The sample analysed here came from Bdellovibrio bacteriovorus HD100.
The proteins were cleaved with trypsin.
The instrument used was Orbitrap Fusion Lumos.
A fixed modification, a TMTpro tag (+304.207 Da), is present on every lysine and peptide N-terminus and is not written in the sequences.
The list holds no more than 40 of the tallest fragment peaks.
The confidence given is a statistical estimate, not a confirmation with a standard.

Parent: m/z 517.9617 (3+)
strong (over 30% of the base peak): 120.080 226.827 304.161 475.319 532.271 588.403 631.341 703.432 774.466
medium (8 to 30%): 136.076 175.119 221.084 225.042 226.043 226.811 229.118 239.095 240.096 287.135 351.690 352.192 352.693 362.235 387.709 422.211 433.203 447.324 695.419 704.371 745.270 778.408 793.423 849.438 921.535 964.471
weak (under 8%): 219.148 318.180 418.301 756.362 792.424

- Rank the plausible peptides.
  GLIDAFVVEER (0.99)

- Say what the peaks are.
  120.080 [imm(F)]; 175.119 [y1+]; 229.118 [ID internal]; 287.135 [y2-NH3+]; 304.161 [y2+]; 318.180 [AFV internal]; 362.235 [b1+]; 433.203 [y3+]; 447.324 [a2+]; 475.319 [b2+]; 532.271 [y4+]; 588.403 [b3+]; 631.341 [y5+]; 703.432 [b4+]; 774.466 [b5+]; 778.408 [y6+]; 849.438 [y7+]; 921.535 [b6+]; 964.471 [y8+]

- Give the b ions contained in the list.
  b1, b2, b3, b4, b5 and b6.

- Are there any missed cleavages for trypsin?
  None present.